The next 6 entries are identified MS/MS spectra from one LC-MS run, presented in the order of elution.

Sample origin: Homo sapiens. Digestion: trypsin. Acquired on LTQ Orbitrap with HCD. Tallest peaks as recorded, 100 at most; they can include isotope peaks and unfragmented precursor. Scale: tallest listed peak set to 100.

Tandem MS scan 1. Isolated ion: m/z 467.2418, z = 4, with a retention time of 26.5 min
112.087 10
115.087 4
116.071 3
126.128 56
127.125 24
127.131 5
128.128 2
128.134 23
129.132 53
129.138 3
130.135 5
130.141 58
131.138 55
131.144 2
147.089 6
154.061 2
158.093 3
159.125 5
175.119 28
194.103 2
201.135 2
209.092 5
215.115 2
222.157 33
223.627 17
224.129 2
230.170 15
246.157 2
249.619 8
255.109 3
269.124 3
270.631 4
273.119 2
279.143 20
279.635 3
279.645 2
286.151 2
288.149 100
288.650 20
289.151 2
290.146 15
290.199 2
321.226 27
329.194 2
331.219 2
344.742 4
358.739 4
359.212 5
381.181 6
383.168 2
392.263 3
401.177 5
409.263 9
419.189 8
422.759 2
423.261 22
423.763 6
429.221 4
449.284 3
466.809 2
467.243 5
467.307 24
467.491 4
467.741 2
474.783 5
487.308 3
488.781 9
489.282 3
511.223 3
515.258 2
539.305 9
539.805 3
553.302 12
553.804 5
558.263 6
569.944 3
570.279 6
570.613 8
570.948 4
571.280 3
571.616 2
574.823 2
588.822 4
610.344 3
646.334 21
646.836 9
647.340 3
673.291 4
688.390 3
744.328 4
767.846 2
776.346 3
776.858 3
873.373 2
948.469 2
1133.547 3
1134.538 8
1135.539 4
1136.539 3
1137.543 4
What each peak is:
- imm. R-NH3, 112.087
- reporter, 126.128
- reporter, 127.125
- reporter, 127.131
- reporter, 128.128
- reporter, 128.134
- reporter, 129.132
- reporter, 129.138
- reporter, 130.135
- reporter, 130.141
- reporter, 131.138
- reporter, 131.144
- y1-NH3+, 158.093
- y1+, 175.119
- y3-NH3++, 215.115
- y3++, 223.627
- y3++ 13C, 224.129
- intact tag, 230.170
- y2-NH3+, 273.119
- y4-H2O++, 279.143
- y4-NH3++, 279.635
- y4-H2O++ 13C, 279.645
- int. ER, 286.151
- y4++, 288.149
- y4++ 13C, 288.650
- y4++ 13C2, 289.151
- y2+, 290.146
- a1+, 331.219
- b2++, 358.739
- b1+, 359.212
- y6++, 381.181
- int. DER-H2O, 383.168
- int. DER, 401.177
- b3++, 423.261
- b3++ 13C, 423.763
- y3-NH3+, 429.221
- precursor++++, 467.243
- precursor++++ 13C, 467.491
- precursor++++ 13C2, 467.741
- int. K[TMT6plex]E, 487.308
- b4++, 488.781
- b4++ 13C, 489.282
- y8++, 511.223
- b5++, 553.302
- b5++ 13C, 553.804
- y4-NH3+, 558.263
- b6++, 588.822
- b7++, 646.334
- b7++ 13C, 646.836
- b7++ 13C2, 647.340
- y5-NH3+, 673.291
- y6-NH3+, 744.328
- y7-NH3+, 873.373
Candidates, best first:
1. [TMT6plex]-EK[TMT6plex]EMEADERDR (very strong)

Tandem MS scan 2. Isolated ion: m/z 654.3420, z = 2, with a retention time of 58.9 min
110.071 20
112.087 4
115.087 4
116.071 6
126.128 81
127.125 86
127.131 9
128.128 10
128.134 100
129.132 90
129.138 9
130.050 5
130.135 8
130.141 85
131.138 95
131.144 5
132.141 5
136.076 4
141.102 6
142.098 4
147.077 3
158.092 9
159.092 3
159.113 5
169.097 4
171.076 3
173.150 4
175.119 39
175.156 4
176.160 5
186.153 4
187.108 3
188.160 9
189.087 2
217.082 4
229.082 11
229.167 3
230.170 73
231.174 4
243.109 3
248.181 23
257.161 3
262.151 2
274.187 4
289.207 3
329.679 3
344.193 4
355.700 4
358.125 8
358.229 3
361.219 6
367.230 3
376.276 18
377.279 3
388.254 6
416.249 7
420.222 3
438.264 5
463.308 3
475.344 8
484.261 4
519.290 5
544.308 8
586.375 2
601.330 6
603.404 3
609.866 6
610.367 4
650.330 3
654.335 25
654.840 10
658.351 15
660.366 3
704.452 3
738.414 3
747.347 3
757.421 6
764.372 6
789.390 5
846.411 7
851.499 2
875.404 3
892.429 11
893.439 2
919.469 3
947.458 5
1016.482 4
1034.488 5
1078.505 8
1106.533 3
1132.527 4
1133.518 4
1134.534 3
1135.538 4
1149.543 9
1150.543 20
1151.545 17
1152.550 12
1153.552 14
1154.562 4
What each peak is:
- imm. R-NH3, 112.087
- reporter, 126.128
- reporter, 127.125
- reporter, 127.131
- reporter, 128.128
- reporter, 128.134
- reporter, 129.132
- reporter, 129.138
- reporter, 130.135
- reporter, 130.141
- reporter, 131.138
- reporter, 131.144
- reporter 13C, 132.141
- y1-NH3+, 158.092
- imm. W, 159.092
- y1+, 175.119
- intact tag, 230.170
- intact tag 13C, 231.174
- y2-NH3+, 257.161
- y2+, 274.187
- y3-NH3+, 344.193
- y3+, 361.219
- a1+, 388.254
- b1+, 416.249
- y5+, 519.290
- b2+, 544.308
- y6+, 650.330
- precursor++, 654.335
- precursor++ 13C, 654.840
- b3+, 658.351
- y7-NH3+, 747.347
- y7+, 764.372
- b4+, 789.390
- b5+, 846.411
- y8-NH3+, 875.404
- y8+, 892.429
- y8+ 13C, 893.439
- a6+, 919.469
- b6+, 947.458
- b7-H2O+, 1016.482
- b7+, 1034.488
Candidates, best first:
1. [TMT6plex]-WQNMGTSVR (very strong)

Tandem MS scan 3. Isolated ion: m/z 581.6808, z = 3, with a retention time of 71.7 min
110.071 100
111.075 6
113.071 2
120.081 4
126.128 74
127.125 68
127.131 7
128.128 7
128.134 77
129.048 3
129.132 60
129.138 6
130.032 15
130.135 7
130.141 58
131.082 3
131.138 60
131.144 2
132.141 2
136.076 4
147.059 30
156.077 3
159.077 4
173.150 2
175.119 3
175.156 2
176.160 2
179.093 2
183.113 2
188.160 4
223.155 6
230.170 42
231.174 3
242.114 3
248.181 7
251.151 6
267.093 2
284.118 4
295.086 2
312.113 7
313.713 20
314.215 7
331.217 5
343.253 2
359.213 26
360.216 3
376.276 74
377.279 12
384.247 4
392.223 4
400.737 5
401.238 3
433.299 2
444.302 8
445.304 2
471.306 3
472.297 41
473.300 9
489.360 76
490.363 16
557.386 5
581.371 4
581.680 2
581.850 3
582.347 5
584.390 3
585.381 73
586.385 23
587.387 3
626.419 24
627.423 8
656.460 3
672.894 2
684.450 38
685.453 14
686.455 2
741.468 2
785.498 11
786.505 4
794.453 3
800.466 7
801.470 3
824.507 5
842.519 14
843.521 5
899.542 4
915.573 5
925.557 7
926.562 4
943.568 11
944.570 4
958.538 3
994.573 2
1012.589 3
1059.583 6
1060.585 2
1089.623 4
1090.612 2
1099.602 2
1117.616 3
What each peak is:
- imm. H, 110.071
- imm. H 13C, 111.075
- reporter, 126.128
- reporter, 127.125
- reporter, 127.131
- reporter, 128.128
- reporter, 128.134
- reporter, 129.132
- reporter, 129.138
- reporter, 130.135
- reporter, 130.141
- int. TG-CO, 131.082
- reporter, 131.138
- reporter, 131.144
- reporter 13C, 132.141
- int. TG, 159.077
- int. HL-CO, 223.155
- intact tag, 230.170
- intact tag 13C, 231.174
- int. HL, 251.151
- int. C[+71.0371]H-CO, 284.118
- int. C[+71.0371]H, 312.113
- y3++, 313.713
- y3++ 13C, 314.215
- a1+, 331.217
- b1+, 359.213
- b1+ 13C, 360.216
- y1+, 376.276
- y1+ 13C, 377.279
- y4-NH3++, 392.223
- y4++, 400.737
- y4++ 13C, 401.238
- a2+, 444.302
- a2+ 13C, 445.304
- b2+, 472.297
- b2+ 13C, 473.300
- y2+, 489.360
- y2+ 13C, 490.363
- a3+, 557.386
- precursor+++, 581.680
- b3+, 585.381
- b3+ 13C, 586.385
- b3+ 13C2, 587.387
- y3+, 626.419
- y3+ 13C, 627.423
- a4+, 656.460
- b4+, 684.450
- b4+ 13C, 685.453
- b4+ 13C2, 686.455
- b5+, 785.498
- b5+ 13C, 786.505
- y4+, 800.466
- y4+ 13C, 801.470
- b6-H2O+, 824.507
- b6+, 842.519
- b6+ 13C, 843.521
- a7+, 915.573
- b7-H2O+, 925.557
- b7-H2O+ 13C, 926.562
- b7+, 943.568
- b7+ 13C, 944.570
- y6+, 958.538
- y7+, 1059.583
- y7+ 13C, 1060.585
- a8+, 1089.623
- b8-H2O+, 1099.602
- b8+, 1117.616
Candidates, best first:
1. [+229.1629]-EILVTGTC[+71.0371]HLK[+229.1629] (strong)

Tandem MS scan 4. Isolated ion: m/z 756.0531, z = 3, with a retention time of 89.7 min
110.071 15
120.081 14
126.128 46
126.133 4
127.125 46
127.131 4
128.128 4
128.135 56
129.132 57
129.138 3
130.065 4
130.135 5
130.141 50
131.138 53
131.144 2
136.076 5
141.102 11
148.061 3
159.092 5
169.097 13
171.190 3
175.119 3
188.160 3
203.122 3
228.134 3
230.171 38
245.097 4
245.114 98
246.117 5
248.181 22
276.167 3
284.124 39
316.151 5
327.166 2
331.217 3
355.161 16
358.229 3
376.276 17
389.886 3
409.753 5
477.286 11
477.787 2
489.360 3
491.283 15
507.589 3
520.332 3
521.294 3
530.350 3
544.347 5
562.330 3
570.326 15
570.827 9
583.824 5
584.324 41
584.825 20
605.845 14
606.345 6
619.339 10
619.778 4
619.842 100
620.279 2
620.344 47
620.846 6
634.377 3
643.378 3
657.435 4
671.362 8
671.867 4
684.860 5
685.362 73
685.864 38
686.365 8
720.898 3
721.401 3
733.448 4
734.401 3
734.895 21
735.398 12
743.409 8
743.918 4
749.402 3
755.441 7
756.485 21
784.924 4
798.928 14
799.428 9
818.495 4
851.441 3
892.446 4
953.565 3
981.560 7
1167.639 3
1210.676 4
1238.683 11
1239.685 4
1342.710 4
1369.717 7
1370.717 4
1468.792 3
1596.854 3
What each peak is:
- reporter, 126.128
- reporter, 126.133
- reporter, 127.125
- reporter, 127.131
- reporter, 128.128
- reporter, 128.135
- reporter, 129.132
- reporter, 129.138
- reporter, 130.135
- reporter, 130.141
- reporter, 131.138
- reporter, 131.144
- imm. Y, 136.076
- int. AP-CO, 141.102
- y1+, 148.061
- imm. W, 159.092
- int. AP, 169.097
- int. VQ, 228.134
- intact tag, 230.171
- y2+, 245.114
- y2+ 13C, 246.117
- int. PAD, 284.124
- y3+, 316.151
- int. APAD, 355.161
- b3++, 409.753
- b4++, 491.283
- b5++, 584.324
- b5++ 13C, 584.825
- b6++, 619.842
- b6++ 13C, 620.344
- b6++ 13C2, 620.846
- b7++, 685.362
- b7++ 13C, 685.864
- b7++ 13C2, 686.365
- b8++, 734.895
- b8++ 13C, 735.398
- b9++, 798.928
- b9++ 13C, 799.428
- b3+, 818.495
- a4+, 953.565
- b4+, 981.560
- b5+, 1167.639
- a6+, 1210.676
- b6+, 1238.683
- b6+ 13C, 1239.685
- b7+, 1369.717
- b7+ 13C, 1370.717
- b8+, 1468.792
- b9+, 1596.854
Candidates, best first:
1. [+229.1629]-K[+229.1629]GC[+71.0371]YWAMVQAPADAPE (strong)

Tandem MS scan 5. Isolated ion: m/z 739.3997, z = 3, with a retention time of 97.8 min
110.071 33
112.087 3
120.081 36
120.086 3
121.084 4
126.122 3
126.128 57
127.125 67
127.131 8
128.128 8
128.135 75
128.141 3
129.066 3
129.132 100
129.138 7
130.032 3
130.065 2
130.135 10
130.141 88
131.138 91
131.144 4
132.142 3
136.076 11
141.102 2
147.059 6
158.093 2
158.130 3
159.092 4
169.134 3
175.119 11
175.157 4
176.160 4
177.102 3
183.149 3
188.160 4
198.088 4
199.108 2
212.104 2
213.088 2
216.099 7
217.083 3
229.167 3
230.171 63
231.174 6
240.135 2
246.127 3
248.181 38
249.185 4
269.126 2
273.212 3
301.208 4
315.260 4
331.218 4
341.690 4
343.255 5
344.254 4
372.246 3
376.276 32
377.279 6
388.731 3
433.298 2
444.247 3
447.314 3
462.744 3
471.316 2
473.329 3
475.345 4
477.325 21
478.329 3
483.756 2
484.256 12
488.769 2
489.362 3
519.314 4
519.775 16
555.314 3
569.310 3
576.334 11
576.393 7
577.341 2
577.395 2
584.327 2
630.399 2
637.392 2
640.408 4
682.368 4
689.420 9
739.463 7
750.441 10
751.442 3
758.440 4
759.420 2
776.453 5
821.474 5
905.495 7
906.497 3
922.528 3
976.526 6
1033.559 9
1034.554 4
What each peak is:
- imm. F, 120.081
- imm. F 13C, 121.084
- reporter, 126.122
- reporter, 126.128
- reporter, 127.125
- reporter, 127.131
- reporter, 128.128
- reporter, 128.135
- reporter, 128.141
- reporter, 129.132
- reporter, 129.138
- reporter, 130.135
- reporter, 130.141
- reporter, 131.138
- reporter, 131.144
- reporter 13C, 132.142
- intact tag, 230.171
- intact tag 13C, 231.174
- a1+, 273.212
- b1+, 301.208
- a2+, 344.254
- b2+, 372.246
- y1+, 376.276
- y1+ 13C, 377.279
- y2+, 477.325
- y2+ 13C, 478.329
- b3+, 519.314
- b4+, 576.334
- y3+, 576.393
- b4+ 13C, 577.341
- y3+ 13C, 577.395
- b5+, 689.420
- y4+, 750.441
- y4+ 13C, 751.442
- b6-H2O+, 758.440
- b6+, 776.453
- y5+, 821.474
- b7+, 905.495
- b7+ 13C, 906.497
- y6+, 922.528
- b8+, 976.526
- b9+, 1033.559
- b9+ 13C, 1034.554
Candidates, best first:
1. [+229.1629]-AAFGLSEAGFNTAC[+71.0371]VTK[+229.1629] (strong)

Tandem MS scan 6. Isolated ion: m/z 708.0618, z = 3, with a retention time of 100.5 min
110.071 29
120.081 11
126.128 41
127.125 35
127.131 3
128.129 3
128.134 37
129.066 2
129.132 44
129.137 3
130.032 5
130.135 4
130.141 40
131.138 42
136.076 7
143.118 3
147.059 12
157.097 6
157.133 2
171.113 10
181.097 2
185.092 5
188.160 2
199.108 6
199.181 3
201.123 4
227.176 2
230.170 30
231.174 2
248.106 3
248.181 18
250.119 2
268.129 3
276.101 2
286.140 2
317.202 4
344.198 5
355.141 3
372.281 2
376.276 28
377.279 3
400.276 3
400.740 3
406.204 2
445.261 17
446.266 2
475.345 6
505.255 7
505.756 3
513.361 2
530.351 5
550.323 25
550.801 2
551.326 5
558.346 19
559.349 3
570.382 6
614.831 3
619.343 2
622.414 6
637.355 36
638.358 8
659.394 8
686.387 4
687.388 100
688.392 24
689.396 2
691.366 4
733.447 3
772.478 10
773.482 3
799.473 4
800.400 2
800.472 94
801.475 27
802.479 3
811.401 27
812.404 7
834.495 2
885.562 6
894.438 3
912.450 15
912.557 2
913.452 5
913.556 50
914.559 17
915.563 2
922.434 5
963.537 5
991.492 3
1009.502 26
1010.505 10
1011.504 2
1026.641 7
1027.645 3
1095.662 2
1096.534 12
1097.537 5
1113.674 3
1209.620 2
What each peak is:
- reporter, 126.128
- reporter, 127.125
- reporter, 127.131
- reporter, 128.129
- reporter, 128.134
- reporter, 129.132
- reporter, 129.137
- reporter, 130.135
- reporter, 130.141
- reporter, 131.138
- int. SP-CO, 157.097
- int. PT-CO, 171.113
- int. PT-H2O, 181.097
- int. SP, 185.092
- int. PT, 199.108
- int. LL-CO, 199.181
- int. IS, 201.123
- int. LL, 227.176
- intact tag, 230.170
- intact tag 13C, 231.174
- int. TC[+71.0371]-CO, 248.106
- int. SPT-H2O, 268.129
- int. TC[+71.0371], 276.101
- int. SPT, 286.140
- b1+, 317.202
- y1+, 376.276
- y1+ 13C, 377.279
- y4++, 406.204
- b2+, 445.261
- b2+ 13C, 446.266
- y6++, 505.255
- y6++ 13C, 505.756
- a3+, 530.351
- y2+, 550.323
- y2+ 13C, 551.326
- b3+, 558.346
- b3+ 13C, 559.349
- y3-H2O+, 619.343
- y3+, 637.355
- y3+ 13C, 638.358
- a4+, 659.394
- b4+, 687.388
- b4+ 13C, 688.392
- b4+ 13C2, 689.396
- a5+, 772.478
- a5+ 13C, 773.482
- b5+, 800.472
- b5+ 13C, 801.475
- b5+ 13C2, 802.479
- y4+, 811.401
- y4+ 13C, 812.404
- a6+, 885.562
- y5-H2O+, 894.438
- y5+, 912.450
- y5+ 13C, 913.452
- b6+, 913.556
- b6+ 13C, 914.559
- b6+ 13C2, 915.563
- y6-H2O+, 991.492
- y6+, 1009.502
- y6+ 13C, 1010.505
- y6+ 13C2, 1011.504
- b7+, 1026.641
- b7+ 13C, 1027.645
- b8-H2O+, 1095.662
- y7+, 1096.534
- y7+ 13C, 1097.537
- b8+, 1113.674
- y8+, 1209.620
Candidates, best first:
1. [+229.1629]-SQLELLISPTC[+71.0371]SC[+71.0371]K[+229.1629] (strong)